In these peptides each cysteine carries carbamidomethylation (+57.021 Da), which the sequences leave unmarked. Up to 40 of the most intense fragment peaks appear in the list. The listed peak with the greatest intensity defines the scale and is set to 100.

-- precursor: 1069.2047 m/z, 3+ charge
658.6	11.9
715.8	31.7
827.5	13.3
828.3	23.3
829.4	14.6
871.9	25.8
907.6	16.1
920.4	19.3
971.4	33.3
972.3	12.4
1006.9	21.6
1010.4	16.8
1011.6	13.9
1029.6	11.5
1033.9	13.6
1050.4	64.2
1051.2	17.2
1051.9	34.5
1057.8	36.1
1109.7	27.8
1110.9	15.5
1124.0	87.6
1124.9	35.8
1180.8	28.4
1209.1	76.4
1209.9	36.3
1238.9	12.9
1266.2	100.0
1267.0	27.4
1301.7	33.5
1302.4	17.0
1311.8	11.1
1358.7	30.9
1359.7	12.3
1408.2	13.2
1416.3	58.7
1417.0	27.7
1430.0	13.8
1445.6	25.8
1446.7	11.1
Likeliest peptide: EFVDNANGLFSAQASPKPPPALYTVVEGMR
Posterior probability: 90%
Modified residues: none; Calculated monoisotopic mass: 3204.5914 Da; Share of listed intensity explained: 38%; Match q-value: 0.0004
Explained peaks: 1266.2 = y24^2+, 1124.0 = y21^2+, 1209.1 = y23^2+, 1050.4 = y20^2+, 971.4 = y18^2+, 871.9 = y16^2+, 828.3 = y15^2+, 1006.9 = y19^2+

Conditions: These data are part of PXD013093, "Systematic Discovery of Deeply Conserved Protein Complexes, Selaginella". Origin (species): Selaginella moellendorffii. Sample conditions: run type: fraction series; material: green tissue; extract: native protein extract, size exclusion chromatography; fraction: SEC fraction 30. Enzyme: trypsin. Instrument for these spectra: Orbitrap Fusion Lumos. Fragment tolerance: 0.5 m/z.